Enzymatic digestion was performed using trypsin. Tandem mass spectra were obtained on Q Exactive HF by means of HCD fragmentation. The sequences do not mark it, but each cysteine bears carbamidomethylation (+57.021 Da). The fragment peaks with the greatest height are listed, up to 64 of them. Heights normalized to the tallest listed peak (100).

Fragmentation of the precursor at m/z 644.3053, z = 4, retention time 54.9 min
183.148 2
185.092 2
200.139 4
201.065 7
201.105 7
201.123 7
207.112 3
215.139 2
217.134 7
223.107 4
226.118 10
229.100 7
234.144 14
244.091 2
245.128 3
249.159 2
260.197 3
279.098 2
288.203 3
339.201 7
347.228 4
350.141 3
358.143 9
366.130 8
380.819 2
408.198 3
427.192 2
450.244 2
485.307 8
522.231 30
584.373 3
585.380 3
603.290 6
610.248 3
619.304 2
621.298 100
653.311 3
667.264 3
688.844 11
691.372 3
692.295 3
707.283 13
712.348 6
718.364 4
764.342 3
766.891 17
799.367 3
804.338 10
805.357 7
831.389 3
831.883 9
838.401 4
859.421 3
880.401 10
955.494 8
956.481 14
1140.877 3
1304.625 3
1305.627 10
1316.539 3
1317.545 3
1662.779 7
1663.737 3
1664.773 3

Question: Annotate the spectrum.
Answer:
234.144	y2
347.228	y3
712.348	y6
859.421	y7
956.481	y8
1305.627	y11
653.311	y11 2+
1662.779	y14
831.883	y14 2+
880.401	y15 2+
522.231	b4
621.298	b5
718.364	b6
603.290	b5-H2O
201.105	internal PM-CO
201.123	internal IS
217.134	internal PF-CO
229.100	internal PM
245.128	internal PF
279.098	internal YD
358.143	internal PME
366.130	internal SYD
610.248	internal PFYSN[Deamidated]
707.283	internal PMEPDH

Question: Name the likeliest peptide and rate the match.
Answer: RSYDVPPPPMEPDHPFYSN[Deamidated]ISK
Confidence: fairly high
Could also be: none in contention